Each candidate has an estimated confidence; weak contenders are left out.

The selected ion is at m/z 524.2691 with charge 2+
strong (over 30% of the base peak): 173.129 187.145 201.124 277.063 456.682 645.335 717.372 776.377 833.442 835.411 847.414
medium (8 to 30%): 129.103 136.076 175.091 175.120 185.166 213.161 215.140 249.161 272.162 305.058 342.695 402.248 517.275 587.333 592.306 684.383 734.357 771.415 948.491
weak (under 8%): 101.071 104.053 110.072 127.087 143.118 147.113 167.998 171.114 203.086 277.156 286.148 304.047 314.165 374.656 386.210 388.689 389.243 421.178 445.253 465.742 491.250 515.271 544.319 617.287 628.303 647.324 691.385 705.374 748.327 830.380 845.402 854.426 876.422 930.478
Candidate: SLAMQDVQR (confidence 0.99)
Mods: none | Elemental formula: C42H74N14O15S | Precursor mass error: +5.5 ppm | Matched intensity: 44% | Backbone bonds with an ion: 6 of 8 | Protein match: Sigma-54-dependent Fis family transcriptional regulator (C3Y92_12255, A0A4P6HLD4) | Protein positions: 202-210
Assignments: 175.120 (y(1)+), 402.248 (y(3)+), 517.275 (y(4)+), 645.335 (y(5)+), 776.377 (y(6)+), 388.689 (y(6)++), 847.414 (y(7)+), 201.124 (b(2)+), 272.162 (b(3)+), 628.303 (y(5)-NH3+), 314.165 (y(5)-H2O++), 830.380 (y(7)-NH3+), 173.129 (a(2)+), 175.091 (int AM-CO), 203.086 (int AM), 101.071 (Q immonium), 104.053 (M immonium)
Likely also present: VLTSEELEK/2 at m/z 524.29, with 147.113 (y(1)+), 213.161 (b(2)+), 389.243 (y(3)+), 647.324 (y(5)+), 734.357 (y(6)+), 835.411 (y(7)+), 948.491 (y(8)+)

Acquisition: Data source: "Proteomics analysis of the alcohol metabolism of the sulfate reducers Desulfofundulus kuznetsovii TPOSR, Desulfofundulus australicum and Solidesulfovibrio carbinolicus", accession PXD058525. The peptides come from proteins digested with trypsin. The fragmentation method was HCD, and the measurements were made on Orbitrap Exploris 480.